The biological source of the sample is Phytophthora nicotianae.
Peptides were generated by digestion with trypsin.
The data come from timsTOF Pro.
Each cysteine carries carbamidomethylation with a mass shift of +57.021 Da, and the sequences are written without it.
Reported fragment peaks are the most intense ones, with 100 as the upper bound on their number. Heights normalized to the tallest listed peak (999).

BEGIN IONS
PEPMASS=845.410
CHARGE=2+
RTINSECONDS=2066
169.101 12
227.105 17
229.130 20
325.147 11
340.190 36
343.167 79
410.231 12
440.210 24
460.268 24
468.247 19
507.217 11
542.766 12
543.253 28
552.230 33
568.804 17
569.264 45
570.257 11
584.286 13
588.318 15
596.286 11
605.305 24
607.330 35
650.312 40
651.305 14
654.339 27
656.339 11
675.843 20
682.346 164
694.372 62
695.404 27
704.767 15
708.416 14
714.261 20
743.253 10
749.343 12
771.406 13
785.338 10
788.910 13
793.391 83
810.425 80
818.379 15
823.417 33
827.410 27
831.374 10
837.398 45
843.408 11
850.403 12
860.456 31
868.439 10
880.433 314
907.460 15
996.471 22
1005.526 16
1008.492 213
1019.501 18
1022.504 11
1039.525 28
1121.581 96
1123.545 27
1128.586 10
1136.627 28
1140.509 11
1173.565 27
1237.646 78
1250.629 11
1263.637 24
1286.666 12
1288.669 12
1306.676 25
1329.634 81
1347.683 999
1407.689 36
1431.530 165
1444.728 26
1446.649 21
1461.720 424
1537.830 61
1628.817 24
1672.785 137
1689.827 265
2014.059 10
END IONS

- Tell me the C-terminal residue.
  It is arginine (R).

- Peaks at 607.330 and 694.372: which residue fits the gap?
  Gap of 87.042 observed, consistent with residue mass 87.032 for serine (S).

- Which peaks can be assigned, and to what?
  y3 460.27 | y4 607.33 | y5 694.37 | y6 823.42 | y7 880.43 | y8 1008.49 | y9 1121.58 | y10 1250.63 | y11 1347.68 | y12 1461.72 | b3 343.17 | b4 440.21 | b5 569.26 | b6 682.35 | b9 996.47 | b3-H2O 325.15 | b5-NH3 552.23 | b7-NH3 793.39 | b8-NH3 850.40 | precursor 1689.83 | int PE 227.11 | int PEL 340.19 | int PELQ 468.25

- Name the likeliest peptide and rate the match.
  DLNPELQGESFWVR, probability 0.90